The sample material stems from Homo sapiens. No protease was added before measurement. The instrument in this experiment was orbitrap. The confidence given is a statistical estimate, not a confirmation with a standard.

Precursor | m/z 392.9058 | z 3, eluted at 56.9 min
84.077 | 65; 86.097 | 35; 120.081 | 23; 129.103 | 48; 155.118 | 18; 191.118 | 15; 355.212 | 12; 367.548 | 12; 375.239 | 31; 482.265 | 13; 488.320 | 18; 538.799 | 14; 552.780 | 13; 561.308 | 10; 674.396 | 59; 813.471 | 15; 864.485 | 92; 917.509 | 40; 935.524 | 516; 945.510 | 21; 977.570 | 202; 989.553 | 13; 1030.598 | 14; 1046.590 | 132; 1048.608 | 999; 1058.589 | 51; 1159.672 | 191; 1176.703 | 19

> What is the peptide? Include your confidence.
KAFRWISRL (firm, 99%)

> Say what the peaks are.
immonium L/I 86.097
immonium F 120.081
y3+ 375.239
y4+ 488.320
y5+ 674.396
y6-NH3+ 813.471
y7+ 977.570
y8-H2O+ 1030.598
y8+ 1048.608
parent+ 1176.703

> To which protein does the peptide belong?
Zinc finger protein 7 (ZNF7, P17097), residues 420 to 428.

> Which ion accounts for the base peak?
m/z 1048.608 is labelled y8+, which refers to the last 8 residues (AFRWISRL), charge 1+.

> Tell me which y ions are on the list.
y3, y4, y5, y7 and y8.

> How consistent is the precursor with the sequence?
Error +2.4 ppm vs. calculated m/z 392.9049.